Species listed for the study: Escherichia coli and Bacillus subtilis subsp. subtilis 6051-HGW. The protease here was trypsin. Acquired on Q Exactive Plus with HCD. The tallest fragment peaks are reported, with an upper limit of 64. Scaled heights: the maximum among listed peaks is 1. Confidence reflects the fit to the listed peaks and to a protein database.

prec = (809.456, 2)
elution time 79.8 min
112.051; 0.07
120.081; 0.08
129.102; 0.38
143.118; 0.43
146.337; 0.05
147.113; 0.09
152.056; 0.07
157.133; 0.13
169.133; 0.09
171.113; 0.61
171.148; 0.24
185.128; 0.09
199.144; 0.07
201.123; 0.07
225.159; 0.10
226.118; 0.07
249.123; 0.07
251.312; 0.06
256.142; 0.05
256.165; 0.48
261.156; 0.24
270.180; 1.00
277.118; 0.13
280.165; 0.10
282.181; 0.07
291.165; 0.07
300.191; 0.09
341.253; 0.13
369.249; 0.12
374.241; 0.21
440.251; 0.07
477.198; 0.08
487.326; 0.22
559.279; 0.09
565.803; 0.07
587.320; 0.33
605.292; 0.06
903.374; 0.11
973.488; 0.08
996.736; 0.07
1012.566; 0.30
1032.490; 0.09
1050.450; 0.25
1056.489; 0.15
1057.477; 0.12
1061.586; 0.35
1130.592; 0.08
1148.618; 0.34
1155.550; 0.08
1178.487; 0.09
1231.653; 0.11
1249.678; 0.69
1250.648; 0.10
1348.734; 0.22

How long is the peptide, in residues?
Peptide length = 16 residues.

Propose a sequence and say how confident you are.
AVVVTSGTTSEVLLNK
Chance of being right: 99%

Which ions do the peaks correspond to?
y1 +K (147.113); y2 +N (261.156); y3 +L (374.241); y4 +L (487.326); y10 (1061.586); y11 +S (1148.618); y12 +T (1249.678); y13 +V (1348.734); b2 +AV (171.113); b3 +V (270.180); b4 +V (369.249); y1-H2O (129.102); y11-H2O^2 (565.803); y12-H2O (1231.653); a2 (143.118); a4 (341.253); int(VV-CO) (171.148); int(VV) (199.144); int(VT) (201.123); int(VVT-H2O) (282.181); int(VVT) (300.191)

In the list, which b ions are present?
b2, b3 and b4.